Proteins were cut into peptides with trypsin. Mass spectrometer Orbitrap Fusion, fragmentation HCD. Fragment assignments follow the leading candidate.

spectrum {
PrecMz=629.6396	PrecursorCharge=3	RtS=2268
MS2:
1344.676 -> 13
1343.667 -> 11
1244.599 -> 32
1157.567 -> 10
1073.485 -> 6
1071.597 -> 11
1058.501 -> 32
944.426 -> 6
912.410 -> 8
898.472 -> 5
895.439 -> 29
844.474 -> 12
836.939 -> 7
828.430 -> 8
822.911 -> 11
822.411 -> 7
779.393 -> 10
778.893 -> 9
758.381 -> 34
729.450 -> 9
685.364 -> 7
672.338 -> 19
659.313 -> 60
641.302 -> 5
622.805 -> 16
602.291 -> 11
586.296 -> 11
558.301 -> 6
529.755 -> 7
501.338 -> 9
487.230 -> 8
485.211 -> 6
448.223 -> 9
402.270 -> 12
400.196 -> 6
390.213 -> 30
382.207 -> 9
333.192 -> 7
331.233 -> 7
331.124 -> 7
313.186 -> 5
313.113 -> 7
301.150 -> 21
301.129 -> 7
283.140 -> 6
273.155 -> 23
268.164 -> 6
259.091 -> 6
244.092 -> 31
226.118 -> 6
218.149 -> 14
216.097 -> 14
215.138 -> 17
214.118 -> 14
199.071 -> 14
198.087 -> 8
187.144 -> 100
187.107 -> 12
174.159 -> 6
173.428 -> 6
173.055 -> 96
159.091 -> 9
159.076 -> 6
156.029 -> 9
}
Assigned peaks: 333.19 = y2 +WK; 390.21 = y3 +G; 602.29 = y5 +PD; 659.31 = y6 +G; 758.38 = y7 +V; 895.44 = y8 +H; 448.22 = y8++; 1058.50 = y9 +Y; 529.76 = y9++; 1157.57 = y10 +V; 1244.60 = y11 +S; 622.81 = y11++; 1343.67 = y12 +V; 672.34 = y12++; 778.89 = y15++ +GGV; 822.41 = y16++ +S; 173.06 = b2 +DG; 244.09 = b3 +A; 331.12 = b4 +S; 487.23 = y4-H2O; 641.30 = y6-H2O; 313.11 = b4-H2O; 216.10 = a3; 159.08 = int. AS; 187.11 = int. VS; 214.12 = int. GGV; 301.13 = int. YH; 301.15 = int. SGGV; 313.19 = int. GGVV; 400.20 = int. VYH; 159.09 = immonium W; 779.39 = y15++ 13C; 822.91 = y16++ 13C; 1344.68 = y12 13C
Best hit: DGASGGVVSVYHVGPDGWK
Confidence in the match: 0.99
Also possible: none found
Modified residues: none; Formula: C84H123N23O27; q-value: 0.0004; Residues the ladder does not order: D1-G2, G5-V7, P15-D16, W18-K19